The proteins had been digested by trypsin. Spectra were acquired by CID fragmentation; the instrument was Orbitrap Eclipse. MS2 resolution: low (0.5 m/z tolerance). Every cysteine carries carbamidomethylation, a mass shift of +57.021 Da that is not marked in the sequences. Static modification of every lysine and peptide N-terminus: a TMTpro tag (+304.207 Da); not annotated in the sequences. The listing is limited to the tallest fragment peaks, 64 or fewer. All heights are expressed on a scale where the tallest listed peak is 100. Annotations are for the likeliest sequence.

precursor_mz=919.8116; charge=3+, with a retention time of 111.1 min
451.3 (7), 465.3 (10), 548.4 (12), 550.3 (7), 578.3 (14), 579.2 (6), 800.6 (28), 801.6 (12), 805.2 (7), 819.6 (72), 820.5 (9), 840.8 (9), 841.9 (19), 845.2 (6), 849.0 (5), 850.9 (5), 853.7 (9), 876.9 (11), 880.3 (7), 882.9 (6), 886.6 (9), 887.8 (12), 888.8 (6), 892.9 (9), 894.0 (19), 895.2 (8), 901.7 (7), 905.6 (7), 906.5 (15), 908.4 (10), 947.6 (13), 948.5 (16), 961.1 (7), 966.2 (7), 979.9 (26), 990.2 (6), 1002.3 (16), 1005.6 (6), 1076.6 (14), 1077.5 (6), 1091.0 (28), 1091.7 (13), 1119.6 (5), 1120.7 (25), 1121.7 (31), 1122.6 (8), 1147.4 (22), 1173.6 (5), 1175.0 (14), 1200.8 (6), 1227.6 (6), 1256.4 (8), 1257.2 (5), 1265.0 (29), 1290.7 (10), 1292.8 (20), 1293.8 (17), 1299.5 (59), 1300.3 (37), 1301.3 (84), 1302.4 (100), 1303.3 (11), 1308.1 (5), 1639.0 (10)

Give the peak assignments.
{"800.6": "y7", "947.6": "y8", "1076.6": "y9", "819.6": "y11++", "876.9": "y12++", "1091.0": "y16++", "1147.4": "y17++", "465.3": "b1", "578.3": "b2", "1005.6": "b6", "1120.7": "b7", "841.9": "b9++", "979.9": "b11++", "579.2": "b2 13C", "801.6": "y7 13C", "1077.5": "y9 13C"}

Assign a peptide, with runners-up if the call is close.
1) CLPSNEDKEEFPLCALAR 0.99